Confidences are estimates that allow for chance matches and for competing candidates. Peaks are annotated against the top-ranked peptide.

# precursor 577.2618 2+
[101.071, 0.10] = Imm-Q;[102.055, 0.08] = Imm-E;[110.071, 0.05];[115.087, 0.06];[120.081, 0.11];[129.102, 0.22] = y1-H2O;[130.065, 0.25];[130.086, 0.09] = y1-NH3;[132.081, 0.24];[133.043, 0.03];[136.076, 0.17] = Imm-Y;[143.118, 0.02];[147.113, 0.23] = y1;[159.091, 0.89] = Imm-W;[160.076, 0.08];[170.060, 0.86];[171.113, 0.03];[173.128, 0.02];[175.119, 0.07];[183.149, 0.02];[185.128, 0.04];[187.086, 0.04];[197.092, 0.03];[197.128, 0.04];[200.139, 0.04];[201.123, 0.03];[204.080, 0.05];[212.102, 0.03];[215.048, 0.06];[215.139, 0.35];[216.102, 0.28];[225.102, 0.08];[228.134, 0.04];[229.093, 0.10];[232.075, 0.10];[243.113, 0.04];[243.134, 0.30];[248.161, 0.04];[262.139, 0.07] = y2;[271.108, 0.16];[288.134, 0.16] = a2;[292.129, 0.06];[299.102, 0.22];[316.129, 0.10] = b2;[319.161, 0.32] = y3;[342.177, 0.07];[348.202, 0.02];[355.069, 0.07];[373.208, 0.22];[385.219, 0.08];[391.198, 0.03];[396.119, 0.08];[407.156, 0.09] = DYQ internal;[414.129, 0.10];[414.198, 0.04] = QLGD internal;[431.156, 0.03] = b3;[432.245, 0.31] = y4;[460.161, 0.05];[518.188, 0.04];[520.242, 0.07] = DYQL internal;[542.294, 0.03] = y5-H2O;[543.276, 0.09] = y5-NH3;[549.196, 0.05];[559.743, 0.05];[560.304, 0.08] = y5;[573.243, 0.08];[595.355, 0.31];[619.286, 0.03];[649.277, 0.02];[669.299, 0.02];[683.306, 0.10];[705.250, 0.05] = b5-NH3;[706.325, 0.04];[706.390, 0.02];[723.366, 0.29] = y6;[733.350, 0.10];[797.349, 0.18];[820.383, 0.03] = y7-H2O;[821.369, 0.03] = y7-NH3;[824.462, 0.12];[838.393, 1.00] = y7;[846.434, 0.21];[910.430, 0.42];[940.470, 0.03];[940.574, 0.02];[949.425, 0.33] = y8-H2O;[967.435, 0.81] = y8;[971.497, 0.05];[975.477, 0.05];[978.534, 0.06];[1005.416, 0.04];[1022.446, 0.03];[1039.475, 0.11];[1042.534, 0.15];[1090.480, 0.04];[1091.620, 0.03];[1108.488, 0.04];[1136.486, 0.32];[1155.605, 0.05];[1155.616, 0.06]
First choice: WEDYQLGDK
How sure: 99%
Mods: none; Mass error: +0.3 ppm; Matched intensity: 43%; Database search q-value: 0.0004; Observed mass: 1152.509 Da; Residues the ladder does not order: none

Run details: The sample was sourced from Nicotiana benthamiana. Experimental condition: material: leaf nuclear fractions and isolated Cajal bodies; extract: fluorescence-activated sorted nuclei and particles, crosslink reversed; method: label-free, Orbitrap Exploris 480, top20 HCD; pooled peak list. Protein digestion was performed with trypsin. The peak lists were processed by MaxQuant, which moves fragments of known charge to their 1+ m/z.